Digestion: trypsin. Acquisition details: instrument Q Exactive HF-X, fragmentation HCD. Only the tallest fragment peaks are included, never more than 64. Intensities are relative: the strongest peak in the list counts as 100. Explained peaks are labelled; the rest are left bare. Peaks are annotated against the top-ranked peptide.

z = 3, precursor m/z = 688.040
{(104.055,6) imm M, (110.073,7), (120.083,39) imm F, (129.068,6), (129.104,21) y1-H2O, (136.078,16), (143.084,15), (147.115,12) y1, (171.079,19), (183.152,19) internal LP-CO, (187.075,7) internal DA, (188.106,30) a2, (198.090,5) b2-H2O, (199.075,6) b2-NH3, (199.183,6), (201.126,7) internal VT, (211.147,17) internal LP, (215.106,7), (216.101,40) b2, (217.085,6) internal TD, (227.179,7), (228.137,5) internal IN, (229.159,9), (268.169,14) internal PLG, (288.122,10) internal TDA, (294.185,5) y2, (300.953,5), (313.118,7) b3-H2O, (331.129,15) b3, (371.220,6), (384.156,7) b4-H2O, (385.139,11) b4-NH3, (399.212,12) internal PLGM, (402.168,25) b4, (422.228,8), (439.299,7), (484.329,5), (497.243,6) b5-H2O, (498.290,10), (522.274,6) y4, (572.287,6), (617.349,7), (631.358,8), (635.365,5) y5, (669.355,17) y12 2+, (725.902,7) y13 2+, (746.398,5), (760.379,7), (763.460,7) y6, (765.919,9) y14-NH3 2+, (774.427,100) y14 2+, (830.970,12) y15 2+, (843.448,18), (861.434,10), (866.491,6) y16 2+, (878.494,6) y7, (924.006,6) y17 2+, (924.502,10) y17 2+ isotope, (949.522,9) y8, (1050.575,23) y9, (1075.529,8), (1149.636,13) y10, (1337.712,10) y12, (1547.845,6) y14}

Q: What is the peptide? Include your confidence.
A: {"NTDALPLGMVTADKINNFK": "probable"}

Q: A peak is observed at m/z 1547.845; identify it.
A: Assignment for m/z 1547.845: y14, i.e. the last 14 residues (PLGMVTADKINNFK), charge 1+.

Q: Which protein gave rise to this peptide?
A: Copper ABC transporter permease (CNY62_04030, A0A1D2LZ09, Brochothrix thermosphacta), residues 592 to 610; it is shared, with other genes numbering 1.